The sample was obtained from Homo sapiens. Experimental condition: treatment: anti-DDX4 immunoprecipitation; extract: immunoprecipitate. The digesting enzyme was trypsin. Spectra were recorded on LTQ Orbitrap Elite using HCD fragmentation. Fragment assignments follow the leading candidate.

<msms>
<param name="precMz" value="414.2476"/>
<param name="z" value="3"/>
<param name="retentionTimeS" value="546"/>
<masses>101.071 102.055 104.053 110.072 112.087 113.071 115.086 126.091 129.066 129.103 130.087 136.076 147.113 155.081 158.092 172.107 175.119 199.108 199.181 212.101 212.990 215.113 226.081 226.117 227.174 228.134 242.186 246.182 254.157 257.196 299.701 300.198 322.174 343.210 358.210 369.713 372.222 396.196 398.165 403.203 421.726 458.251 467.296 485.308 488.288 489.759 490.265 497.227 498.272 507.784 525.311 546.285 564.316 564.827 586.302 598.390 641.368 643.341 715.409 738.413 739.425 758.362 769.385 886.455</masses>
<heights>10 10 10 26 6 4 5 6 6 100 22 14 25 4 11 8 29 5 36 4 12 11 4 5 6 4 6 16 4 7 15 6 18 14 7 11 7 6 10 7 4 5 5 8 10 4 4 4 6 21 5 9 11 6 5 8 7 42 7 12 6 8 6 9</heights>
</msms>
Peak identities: y1 = 147.11, y2 = 246.18, y5 = 546.29, y6 = 643.34, y6(2+) = 322.17, y7 = 758.36, y8 = 886.46, y9(2+) = 507.78, y10(2+) = 564.32, b2 = 227.17, b4(2+) = 242.19, b5 = 598.39, b5(2+) = 299.70, b9(2+) = 498.27, y1-H2O = 129.10, y1-NH3 = 130.09, b9-NH3(2+) = 489.76, a2 = 199.18, internal-KKD = 372.22, internal-PGNE = 398.17, internal-LKKD = 485.31, imm. E = 102.06, b9-NH3(2+) iso1 = 490.27
Shortlist:
1. LLKKDPGNEVK | 0.99
PTMs: none; Elemental formula: C55H97N15O17; Mass error: +1.8 ppm; Backbone bonds with an ion: 8 of 10; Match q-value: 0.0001; Organism: Homo sapiens; Measured neutral mass: 1239.721 Da; Residues whose order the peaks leave open: G7-E9